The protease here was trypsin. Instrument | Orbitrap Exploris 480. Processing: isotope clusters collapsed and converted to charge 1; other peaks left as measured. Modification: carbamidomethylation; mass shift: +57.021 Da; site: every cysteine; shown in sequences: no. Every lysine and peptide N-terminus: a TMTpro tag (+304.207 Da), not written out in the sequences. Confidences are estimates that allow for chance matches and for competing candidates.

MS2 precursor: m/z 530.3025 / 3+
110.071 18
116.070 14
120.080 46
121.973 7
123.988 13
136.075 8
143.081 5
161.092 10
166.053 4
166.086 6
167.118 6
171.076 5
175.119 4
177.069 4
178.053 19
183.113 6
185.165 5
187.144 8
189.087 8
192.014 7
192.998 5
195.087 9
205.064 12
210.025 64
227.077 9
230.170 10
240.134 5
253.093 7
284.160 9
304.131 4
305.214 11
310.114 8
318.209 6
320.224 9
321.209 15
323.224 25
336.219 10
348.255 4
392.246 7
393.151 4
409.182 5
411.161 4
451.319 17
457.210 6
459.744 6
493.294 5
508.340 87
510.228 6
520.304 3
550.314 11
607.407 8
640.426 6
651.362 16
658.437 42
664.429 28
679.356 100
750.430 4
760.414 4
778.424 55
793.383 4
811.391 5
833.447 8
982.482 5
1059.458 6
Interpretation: STGEVM(ox)GVGK (prob. 0.99)
Modified residues: oxidation on M6 | Molecular formula: C55[13C]14H119N13[15N]4O22S | Theoretical neutral mass: 1587.8787 Da | Mass error: +4.4 ppm | Bond coverage: 9 of 9 | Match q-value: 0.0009 | Observed mass: 1587.886 Da | Residues whose order the peaks leave open: none
Annotation:
mz,ion
451.319,y1
508.340,y2
607.407,y3
664.429,y4
392.246,b1
493.294,b2
550.314,b3
679.356,b4
778.424,b5
982.482,b7
760.414,b5-H2O
651.362,a4
750.430,a5
304.131,int. VM(ox)G
305.214,tag ion